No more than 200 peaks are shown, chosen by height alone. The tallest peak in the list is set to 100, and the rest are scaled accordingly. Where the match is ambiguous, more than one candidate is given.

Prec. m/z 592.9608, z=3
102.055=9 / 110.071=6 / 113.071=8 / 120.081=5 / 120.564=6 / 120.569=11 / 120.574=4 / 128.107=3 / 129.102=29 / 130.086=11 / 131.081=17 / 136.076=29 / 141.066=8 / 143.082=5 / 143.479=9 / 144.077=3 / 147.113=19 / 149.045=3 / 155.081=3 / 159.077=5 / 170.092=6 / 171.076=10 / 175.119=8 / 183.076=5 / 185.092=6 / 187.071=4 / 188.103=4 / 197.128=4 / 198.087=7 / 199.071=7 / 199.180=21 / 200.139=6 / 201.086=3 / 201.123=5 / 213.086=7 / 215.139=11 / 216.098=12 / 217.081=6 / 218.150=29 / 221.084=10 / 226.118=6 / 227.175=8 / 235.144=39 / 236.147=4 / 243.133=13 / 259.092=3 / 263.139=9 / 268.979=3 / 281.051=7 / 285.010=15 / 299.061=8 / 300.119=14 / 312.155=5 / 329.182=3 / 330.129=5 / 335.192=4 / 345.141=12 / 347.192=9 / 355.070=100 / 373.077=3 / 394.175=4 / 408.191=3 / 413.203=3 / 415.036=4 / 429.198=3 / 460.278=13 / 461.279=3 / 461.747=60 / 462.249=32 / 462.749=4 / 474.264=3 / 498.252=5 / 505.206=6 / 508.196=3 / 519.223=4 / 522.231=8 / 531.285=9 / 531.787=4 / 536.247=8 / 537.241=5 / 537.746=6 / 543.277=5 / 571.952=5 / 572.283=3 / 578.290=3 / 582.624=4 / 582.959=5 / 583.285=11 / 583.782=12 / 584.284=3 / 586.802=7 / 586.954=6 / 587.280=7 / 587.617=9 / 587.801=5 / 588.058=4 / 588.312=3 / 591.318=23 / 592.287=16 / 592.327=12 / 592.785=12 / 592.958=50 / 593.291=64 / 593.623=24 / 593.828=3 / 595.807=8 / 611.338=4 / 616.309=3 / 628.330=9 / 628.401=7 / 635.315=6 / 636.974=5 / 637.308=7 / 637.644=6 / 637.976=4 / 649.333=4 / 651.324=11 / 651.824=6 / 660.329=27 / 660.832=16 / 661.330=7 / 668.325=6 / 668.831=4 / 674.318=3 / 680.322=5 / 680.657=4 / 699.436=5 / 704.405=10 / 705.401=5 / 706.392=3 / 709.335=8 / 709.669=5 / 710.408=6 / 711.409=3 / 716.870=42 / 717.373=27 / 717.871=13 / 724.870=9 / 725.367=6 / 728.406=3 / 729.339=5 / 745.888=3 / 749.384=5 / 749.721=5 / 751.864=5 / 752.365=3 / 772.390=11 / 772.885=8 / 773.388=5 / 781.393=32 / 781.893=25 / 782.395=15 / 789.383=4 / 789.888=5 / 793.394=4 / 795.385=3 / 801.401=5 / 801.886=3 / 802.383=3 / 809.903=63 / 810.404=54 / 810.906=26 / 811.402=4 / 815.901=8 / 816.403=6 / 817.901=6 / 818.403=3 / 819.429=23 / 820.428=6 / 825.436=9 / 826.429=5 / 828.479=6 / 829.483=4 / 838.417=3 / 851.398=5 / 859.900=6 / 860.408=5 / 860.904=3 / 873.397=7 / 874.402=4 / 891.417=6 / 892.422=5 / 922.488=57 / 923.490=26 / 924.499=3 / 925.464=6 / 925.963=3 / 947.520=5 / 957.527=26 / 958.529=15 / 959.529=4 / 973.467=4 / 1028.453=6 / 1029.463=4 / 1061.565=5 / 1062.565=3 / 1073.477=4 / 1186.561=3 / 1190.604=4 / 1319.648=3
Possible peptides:
  [Carbamidomethyl]-TGELEENKDIMLEAK: 0.80
Measured neutral mass: 1775.861 Da
Explained peaks: immonium E at 102.055, y1-H2O at 129.102, y1-NH3 at 130.086, a1 at 131.081, y1 at 147.113, b1 at 159.077, a2 at 188.103, b2-H2O at 198.087, y2-H2O at 200.139, y2-NH3 at 201.123, b2 at 216.098, y2 at 218.150, y3-H2O at 329.182, b3 at 345.141, y3 at 347.192, internal GELE at 429.198, y4 at 460.278, y4 iso1 at 461.279, y8^2 at 474.264, y9^2 at 531.285, y9^2 iso1 at 531.787, b9^2 at 537.241, b9^2 iso1 at 537.746, y10-H2O^2 at 586.802, p-H2O^3 at 586.954, p-NH3^3 at 587.280, p-NH3^3 iso1 at 587.617, y5 at 591.318, y5 iso1 at 592.327, p^3 at 592.958, p^3 iso1 at 593.291, p^3 iso2 at 593.623, y10^2 at 595.807, y11-H2O^2 at 651.324, y11-H2O^2 iso1 at 651.824, y11^2 at 660.329, y11^2 iso1 at 660.832, y11^2 iso2 at 661.330, y6 at 704.405, y12^2 at 716.870, y12^2 iso1 at 717.373, y12^2 iso2 at 717.871, y13-H2O^2 at 772.390, y13-H2O^2 iso1 at 772.885, y13-H2O^2 iso2 at 773.388, y13^2 at 781.393, y13^2 iso1 at 781.893, y13^2 iso2 at 782.395, y14^2 at 809.903, y14^2 iso1 at 810.404, y14^2 iso2 at 810.906, y14^2 iso3 at 811.402, y7 at 819.429, y7 iso1 at 820.428, y8 at 947.520, y9 at 1061.565, y9 iso1 at 1062.565, b9 at 1073.477, b10 at 1186.561, y10 at 1190.604, y11 at 1319.648

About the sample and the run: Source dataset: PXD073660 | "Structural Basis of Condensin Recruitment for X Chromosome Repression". Species: Caenorhabditis elegans. Peptides were generated by digestion with trypsin. The measurements were made on Orbitrap Ascend.